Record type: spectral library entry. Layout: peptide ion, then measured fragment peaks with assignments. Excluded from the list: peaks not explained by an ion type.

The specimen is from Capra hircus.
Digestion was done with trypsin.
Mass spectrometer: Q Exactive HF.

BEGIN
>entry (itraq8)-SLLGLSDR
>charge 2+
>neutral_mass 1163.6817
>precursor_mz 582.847
m/z;relative abundance %;label
773.451;21;y7
675.432;27;b4
660.368;25;y6
618.410;12;b3
573.841;9;precursor-H2O^2
547.284;27;y5
530.255;7;y5-NH3
505.325;24;b2
477.330;11;a2
392.241;29;b1
377.177;7;y3
371.230;9;internal LGLS
360.151;17;y3-NH3
273.120;11;y2-NH3
201.124;8;internal LS
175.119;100;y1
173.128;7;internal LS-CO
171.112;7;internal LG
158.093;19;y1-NH3
112.087;12;R-NH3 immonium
END
Match probability: 99%

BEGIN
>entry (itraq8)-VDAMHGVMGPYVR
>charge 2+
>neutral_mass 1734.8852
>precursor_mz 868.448
m/z;relative abundance %;label
1332.609;54;y12
1217.596;88;y11
1146.542;16;y10
1015.511;43;y9
998.491;17;y9-NH3
915.466;22;b6
878.449;56;y8
858.454;13;b5
821.432;13;y7
722.363;29;y6
721.383;36;b4
591.326;25;y5
590.345;38;b3
574.298;17;y5-NH3
519.304;100;b2
458.238;24;b6^2
404.278;42;b1
318.145;19;internal GPY
305.210;29;whole tag
261.123;12;internal PY
175.120;42;y1
110.071;52;H immonium
END
Match probability: 99%